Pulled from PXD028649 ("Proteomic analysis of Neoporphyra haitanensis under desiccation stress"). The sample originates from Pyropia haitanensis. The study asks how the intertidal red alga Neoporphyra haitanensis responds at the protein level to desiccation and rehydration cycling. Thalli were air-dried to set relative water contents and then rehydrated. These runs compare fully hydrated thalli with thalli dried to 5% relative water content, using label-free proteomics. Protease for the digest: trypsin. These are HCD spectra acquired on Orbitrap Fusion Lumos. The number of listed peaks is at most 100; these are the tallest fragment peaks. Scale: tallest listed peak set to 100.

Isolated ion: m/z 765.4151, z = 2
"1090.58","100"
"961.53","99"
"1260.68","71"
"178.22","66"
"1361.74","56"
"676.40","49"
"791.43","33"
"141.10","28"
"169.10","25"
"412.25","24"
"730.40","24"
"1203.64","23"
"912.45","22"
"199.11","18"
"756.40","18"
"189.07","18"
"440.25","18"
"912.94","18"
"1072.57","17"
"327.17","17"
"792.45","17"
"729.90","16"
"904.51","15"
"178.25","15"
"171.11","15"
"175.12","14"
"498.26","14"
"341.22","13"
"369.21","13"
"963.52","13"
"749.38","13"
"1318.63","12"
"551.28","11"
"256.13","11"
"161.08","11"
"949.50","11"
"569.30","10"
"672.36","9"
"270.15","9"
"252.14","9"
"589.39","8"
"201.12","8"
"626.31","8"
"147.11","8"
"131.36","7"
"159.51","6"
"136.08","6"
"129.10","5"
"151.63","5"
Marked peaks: y1 +R at 175.12; y6 at 676.40; y7 +D at 791.43; y8 +L at 904.51; y9 +G at 961.53; y10 +E at 1090.58; y11 +L at 1203.64; y12 +G at 1260.68; y13 +T at 1361.74; y14++ +P at 729.90; b2 +AP at 169.10; b3 +T at 270.15; b4 +G at 327.17; b5 +L at 440.25; b6 +E at 569.30; b7 +G at 626.31; y10-H2O at 1072.57; y13-H2O++ at 672.36; b3-H2O at 252.14; b6-H2O at 551.28; a2 at 141.10; a5 at 412.25; precursor-H2O++ at 756.40; int GL at 171.11; int PT at 199.11; int VT at 201.12; int PTG at 256.13; int PTGL at 369.21; int PTGLE at 498.26; y14++ iso1 at 730.40
Sequences that fit: {"APTGLEGLDSVTLTR": "99%"}
Elemental formula: C65H112N18O24
Precursor mass error: +3.9 ppm
Bond coverage: 10 of 14
Neutral mass: 1528.816 Da
Order taken from the database: S10-T14